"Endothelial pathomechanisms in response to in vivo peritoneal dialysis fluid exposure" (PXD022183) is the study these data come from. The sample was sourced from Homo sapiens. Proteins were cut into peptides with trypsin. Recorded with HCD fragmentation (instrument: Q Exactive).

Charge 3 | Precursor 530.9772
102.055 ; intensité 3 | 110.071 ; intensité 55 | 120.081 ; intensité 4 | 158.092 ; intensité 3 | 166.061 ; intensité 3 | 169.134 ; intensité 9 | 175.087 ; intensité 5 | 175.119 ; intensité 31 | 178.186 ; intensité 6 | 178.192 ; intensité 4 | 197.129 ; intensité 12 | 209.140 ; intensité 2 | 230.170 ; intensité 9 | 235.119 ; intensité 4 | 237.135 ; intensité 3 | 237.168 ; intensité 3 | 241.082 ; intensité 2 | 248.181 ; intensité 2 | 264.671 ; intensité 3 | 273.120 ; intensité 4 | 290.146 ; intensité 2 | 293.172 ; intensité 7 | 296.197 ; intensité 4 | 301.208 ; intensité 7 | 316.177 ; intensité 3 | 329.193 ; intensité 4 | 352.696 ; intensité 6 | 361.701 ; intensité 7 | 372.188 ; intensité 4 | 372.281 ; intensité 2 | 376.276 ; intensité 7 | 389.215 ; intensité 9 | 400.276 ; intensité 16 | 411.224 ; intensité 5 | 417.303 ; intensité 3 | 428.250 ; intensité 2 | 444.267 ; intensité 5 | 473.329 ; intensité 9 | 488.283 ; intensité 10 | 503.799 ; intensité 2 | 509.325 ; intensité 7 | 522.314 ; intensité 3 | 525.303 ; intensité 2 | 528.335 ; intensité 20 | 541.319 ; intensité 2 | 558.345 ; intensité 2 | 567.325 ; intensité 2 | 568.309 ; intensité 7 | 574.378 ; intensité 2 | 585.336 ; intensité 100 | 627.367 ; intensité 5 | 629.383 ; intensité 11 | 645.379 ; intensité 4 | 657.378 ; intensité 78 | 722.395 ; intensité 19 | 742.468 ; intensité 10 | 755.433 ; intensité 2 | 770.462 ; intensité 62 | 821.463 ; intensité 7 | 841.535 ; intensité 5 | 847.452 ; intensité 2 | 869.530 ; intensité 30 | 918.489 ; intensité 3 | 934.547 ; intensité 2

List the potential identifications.
(+229.16)-AVQELVHPVVDR
Chance of being right: 0.99

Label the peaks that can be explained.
[(585.336, "y5"), (657.378, "b4"), (770.462, "b5"), (110.071, "imm. H"), (175.119, "y1"), (869.530, "b6"), (528.335, "b3"), (722.395, "y6"), (400.276, "b2"), (197.129, "int PV"), (629.383, "a4"), (488.283, "y4"), (742.468, "a5"), (230.170, "cleaved tag"), (169.134, "int PV-CO"), (389.215, "y3"), (293.172, "y5++"), (821.463, "y7"), (361.701, "y6++"), (568.309, "y5-NH3"), (301.208, "b1"), (352.696, "y6-H2O++"), (841.535, "a6"), (411.224, "int PVVD"), (273.120, "y2-NH3"), (372.188, "y3-NH3"), (296.197, "int PVV"), (235.119, "int HP"), (102.055, "imm. E"), (158.092, "y1-NH3"), (237.135, "int VH"), (372.281, "a2"), (525.303, "precursor-NH3+++"), (567.325, "y5-H2O"), (290.146, "y2"), (934.547, "y8"), (503.799, "b7++"), (209.140, "int VH-CO")]

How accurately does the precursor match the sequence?
Compared with the calculated m/z (530.9770), the error amounts to +0.3 ppm.

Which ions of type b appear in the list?
b1, b2, b3, b4, b5, b6 and b7.

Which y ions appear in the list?
y1, y2, y3, y4, y5, y6, y7 and y8.

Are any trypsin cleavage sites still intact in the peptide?
None.